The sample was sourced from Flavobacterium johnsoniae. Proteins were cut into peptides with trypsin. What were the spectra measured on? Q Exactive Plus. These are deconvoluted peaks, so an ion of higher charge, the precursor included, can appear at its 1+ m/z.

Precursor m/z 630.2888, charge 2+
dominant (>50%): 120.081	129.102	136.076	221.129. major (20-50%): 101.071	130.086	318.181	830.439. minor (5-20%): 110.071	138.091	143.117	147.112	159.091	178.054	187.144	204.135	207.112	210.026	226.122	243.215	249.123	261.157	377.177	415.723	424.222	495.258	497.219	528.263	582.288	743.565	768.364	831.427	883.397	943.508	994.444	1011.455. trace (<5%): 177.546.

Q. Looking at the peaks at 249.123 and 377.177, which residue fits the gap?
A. Between the peaks lies a gap of 128.054, matching glutamine (Q), for which the residue mass is 128.059.

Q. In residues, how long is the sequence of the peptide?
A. Peptide length = 10 residues.

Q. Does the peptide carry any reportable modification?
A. No.

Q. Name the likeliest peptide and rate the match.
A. TFQDWSAYNK [99%]

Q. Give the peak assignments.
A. 147.112 -> y1 | 261.157 -> y2 | 424.222 -> y3 | 495.258 -> y4 | 582.288 -> y5 | 768.364 -> y6 | 883.397 -> y7 | 1011.455 -> y8 | 249.123 -> b2 | 377.177 -> b3 | 129.102 -> y1-H2O | 130.086 -> y1-NH3 | 994.444 -> y8-NH3 | 497.219 -> y8-H2O(2+) | 221.129 -> a2 | 101.071 -> imm Q | 120.081 -> imm F | 136.076 -> imm Y | 159.091 -> imm W